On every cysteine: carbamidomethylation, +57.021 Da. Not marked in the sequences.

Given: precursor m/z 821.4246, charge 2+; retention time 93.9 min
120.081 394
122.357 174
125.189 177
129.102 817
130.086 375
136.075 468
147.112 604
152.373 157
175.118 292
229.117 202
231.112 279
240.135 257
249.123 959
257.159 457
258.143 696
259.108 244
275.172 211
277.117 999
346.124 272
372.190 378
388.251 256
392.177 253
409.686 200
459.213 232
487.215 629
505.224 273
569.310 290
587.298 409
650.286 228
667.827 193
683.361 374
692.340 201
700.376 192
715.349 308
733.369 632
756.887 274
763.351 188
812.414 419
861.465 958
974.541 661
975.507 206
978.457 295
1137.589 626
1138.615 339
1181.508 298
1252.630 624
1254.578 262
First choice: EFLDYLKSEEIQK
Estimated confidence: 0.99
Modified residues: none | Formula: C75H116N16O25 | Calculated mass: 1640.8298 Da | Intensity explained: 79% | Bonds covered: 10 of 12 | Residues whose order the peaks leave open: S8-E10
Assigned peaks: 120.081: imm F | 129.102: y1-H2O | 130.086: y1-NH3 | 136.075: imm Y | 147.112: y1 | 229.117: LD internal | 249.123: a2 | 257.159: y2-H2O | 258.143: y2-NH3 | 259.108: b2-H2O | 275.172: y2 | 277.117: b2 | 346.124: SEE internal | 372.190: b3-H2O | 388.251: y3 | 392.177: LDY internal | 487.215: b4-H2O | 505.224: b4 | 569.310: y9++ | 650.286: b5-H2O | 683.361: y11++ | 715.349: y6-H2O | 733.369: y6 | 756.887: y12++ | 763.351: b6-H2O | 812.414: parent-H2O++ | 861.465: y7 | 974.541: y8 | 1137.589: y9 | 1252.630: y10 | 1254.578: b10

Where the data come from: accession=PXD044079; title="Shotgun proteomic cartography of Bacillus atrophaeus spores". organism=Bacillus atrophaeus ATCC 9372. Sample details: strain: ATCC 9372; material: spores; extract: SDS-PAGE single band, trypsin digest. Peptides were produced with trypsin as the protease. The measurements were made on Q Exactive HF.